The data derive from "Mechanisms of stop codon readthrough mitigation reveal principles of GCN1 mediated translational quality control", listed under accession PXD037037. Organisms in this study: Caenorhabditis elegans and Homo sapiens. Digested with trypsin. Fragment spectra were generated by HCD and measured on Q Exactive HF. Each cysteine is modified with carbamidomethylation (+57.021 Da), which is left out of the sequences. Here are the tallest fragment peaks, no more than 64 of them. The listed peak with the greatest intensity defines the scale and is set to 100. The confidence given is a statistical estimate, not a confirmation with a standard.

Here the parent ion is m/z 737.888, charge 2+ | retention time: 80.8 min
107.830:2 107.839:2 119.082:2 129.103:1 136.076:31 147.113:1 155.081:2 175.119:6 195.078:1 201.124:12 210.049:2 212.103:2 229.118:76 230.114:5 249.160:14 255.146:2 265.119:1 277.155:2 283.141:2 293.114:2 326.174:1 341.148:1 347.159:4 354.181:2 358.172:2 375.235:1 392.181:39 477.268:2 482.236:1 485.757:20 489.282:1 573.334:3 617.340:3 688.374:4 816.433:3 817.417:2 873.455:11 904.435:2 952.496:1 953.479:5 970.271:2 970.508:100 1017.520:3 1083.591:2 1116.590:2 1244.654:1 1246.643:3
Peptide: VEYIPGGAAQNSLR
Estimated confidence: 0.99
Cleavages seen: 10 of 13
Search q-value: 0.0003
Protein: Adenosine kinase (adk-1, Q93934)
Protein's organism: Caenorhabditis elegans
Precursor neutral mass: 1473.761 Da
Stretches of unproven order: V1-E2, G7-A8, S12-L13
Peak identities: 175.119 -> y1 | 375.235 -> y3 | 489.282 -> y4 | 617.340 -> y5 | 688.374 -> y6 | 816.433 -> y8 | 873.455 -> y9 | 970.508 -> y10 | 485.757 -> y10++ | 1083.591 -> y11 | 1246.643 -> y12 | 229.118 -> b2 | 392.181 -> b3 | 952.496 -> y10-H2O | 953.479 -> y10-NH3 | 201.124 -> a2 | 155.081 -> internal PG | 212.103 -> internal PGG | 249.160 -> internal YI-CO | 265.119 -> internal EY-CO | 277.155 -> internal YI | 283.141 -> internal PGGA | 293.114 -> internal EY | 482.236 -> internal PGGAAQ | 136.076 -> imm Y